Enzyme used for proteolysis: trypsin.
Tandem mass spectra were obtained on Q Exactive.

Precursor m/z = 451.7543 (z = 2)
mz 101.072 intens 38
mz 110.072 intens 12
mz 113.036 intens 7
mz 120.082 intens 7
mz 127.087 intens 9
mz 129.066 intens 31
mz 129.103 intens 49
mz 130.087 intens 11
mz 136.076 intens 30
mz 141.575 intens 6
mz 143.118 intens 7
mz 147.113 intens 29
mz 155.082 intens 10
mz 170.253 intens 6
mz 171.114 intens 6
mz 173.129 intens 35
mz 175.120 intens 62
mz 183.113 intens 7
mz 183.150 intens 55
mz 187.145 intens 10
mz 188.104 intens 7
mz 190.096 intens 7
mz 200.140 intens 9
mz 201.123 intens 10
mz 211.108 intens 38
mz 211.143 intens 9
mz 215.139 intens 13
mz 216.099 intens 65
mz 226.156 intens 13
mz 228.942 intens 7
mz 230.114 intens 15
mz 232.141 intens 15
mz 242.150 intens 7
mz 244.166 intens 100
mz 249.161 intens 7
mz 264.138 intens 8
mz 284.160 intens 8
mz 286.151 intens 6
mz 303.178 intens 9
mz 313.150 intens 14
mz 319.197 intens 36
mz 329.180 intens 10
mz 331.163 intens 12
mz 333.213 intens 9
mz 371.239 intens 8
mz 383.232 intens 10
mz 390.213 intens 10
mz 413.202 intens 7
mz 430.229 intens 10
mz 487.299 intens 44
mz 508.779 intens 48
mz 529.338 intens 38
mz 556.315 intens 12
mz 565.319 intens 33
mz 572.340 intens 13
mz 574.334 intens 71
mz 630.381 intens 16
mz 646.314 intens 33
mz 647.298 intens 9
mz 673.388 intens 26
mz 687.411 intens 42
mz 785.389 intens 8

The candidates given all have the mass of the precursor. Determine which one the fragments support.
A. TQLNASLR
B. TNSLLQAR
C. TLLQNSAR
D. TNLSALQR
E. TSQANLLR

Answer: D
The b and y ions that match come to 3 for A, 4 for B, 2 for C, 7 for D and 1 for E.

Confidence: confident, 98%
Peak annotations: 175.120 y1, 303.178 y2, 487.299 y4, 574.334 y5, 687.411 y6, 216.099 b2, 329.180 b3, 286.151 y2-NH3, 556.315 y5-H2O, 188.104 a2, 101.072 Imm-Q